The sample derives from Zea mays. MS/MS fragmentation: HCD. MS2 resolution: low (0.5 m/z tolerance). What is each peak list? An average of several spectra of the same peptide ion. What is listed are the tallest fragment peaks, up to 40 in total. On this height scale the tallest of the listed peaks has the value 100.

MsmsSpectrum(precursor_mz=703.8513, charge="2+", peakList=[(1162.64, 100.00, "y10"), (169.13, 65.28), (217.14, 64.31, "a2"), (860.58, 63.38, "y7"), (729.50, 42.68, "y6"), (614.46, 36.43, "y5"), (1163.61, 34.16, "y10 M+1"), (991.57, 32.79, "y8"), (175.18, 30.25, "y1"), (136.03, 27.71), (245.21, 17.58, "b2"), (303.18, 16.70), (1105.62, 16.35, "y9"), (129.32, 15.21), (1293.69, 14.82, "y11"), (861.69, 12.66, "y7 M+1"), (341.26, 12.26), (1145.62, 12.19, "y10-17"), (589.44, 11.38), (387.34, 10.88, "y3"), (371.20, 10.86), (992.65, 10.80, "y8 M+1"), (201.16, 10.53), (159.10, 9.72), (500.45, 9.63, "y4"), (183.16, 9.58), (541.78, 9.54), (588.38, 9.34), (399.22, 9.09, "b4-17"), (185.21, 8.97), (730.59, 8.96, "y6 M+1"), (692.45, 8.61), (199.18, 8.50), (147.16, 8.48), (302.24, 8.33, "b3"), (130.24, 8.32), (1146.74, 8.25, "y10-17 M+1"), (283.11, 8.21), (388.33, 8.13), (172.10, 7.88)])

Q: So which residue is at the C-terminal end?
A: R = arginine.

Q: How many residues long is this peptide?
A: Length: 12 residues.

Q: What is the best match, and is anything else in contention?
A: IMGNMMDNILVR, probability 99%

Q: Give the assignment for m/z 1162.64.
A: m/z 1162.64 = y10; the last 10 residues (GNMMDNILVR), charge 1+.

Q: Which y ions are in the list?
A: y1, y3, y4, y5, y6, y7, y8, y9, y10 and y11.